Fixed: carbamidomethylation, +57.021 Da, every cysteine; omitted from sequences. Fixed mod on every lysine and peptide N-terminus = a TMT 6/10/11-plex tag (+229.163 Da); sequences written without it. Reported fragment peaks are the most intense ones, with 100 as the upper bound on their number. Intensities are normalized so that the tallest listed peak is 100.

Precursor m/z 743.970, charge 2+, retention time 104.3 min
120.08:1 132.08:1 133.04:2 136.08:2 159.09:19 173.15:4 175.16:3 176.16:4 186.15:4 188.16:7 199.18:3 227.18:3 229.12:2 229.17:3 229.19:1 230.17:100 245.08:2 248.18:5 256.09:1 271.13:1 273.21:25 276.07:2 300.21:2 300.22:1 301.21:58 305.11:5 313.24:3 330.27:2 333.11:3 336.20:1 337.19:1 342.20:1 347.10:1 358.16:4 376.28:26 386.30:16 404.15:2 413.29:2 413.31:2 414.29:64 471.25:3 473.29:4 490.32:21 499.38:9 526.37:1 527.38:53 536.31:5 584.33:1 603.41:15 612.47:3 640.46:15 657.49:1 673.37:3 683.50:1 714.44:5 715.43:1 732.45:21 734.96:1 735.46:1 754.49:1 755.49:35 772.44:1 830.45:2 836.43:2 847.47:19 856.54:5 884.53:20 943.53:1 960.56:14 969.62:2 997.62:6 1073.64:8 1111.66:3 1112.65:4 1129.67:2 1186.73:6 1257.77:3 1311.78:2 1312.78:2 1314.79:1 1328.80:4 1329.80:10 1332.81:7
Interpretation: ALLIDELNK (confidence 99%)
PTMs: only the fixed ones | Formula: C62[13C]8H121N13[15N]2O19 | Backbone bonds with an ion: 8 of 8 | Precursor neutral mass: 1485.925 Da
Ions assigned: 199.18: LL-CO internal, 227.18: LL internal, 229.12: ID internal, 230.17: whole tag, 245.08: DE internal, 273.21: a1, 301.21: b1, 342.20: LID internal, 358.16: IDE internal, 376.28: y1, 386.30: a2, 414.29: b2, 471.25: LIDE internal, 473.29: y2-NH3, 490.32: y2, 499.38: a3, 527.38: b3, 603.41: y3, 612.47: a4, 640.46: b4, 714.44: y4-H2O, 732.45: y4, 734.96: precursor-H2O²⁺, 735.46: precursor-NH3²⁺, 755.49: b5, 830.45: y5-NH3, 847.47: y5, 856.54: a6, 884.53: b6, 943.53: y6-NH3, 960.56: y6, 969.62: a7, 997.62: b7, 1073.64: y7, 1111.66: b8, 1186.73: y8

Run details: Organism: Mus musculus. Mouse model of Parkinson disease expressing A53T alpha-synuclein was compared with the same model carrying a mild mitochondrial protein import clogger (Ant1 mutant). Detergent-insoluble fractions of spinal cord were analysed by TMT proteomics to find co-aggregating mitochondrial proteins. Conditions of this sample: material: spinal cord, Triton X-100 insoluble fraction; extract: 0.5% Triton X-100 insoluble fraction. The digesting enzyme was trypsin. Analysis was carried out on Orbitrap Fusion Lumos.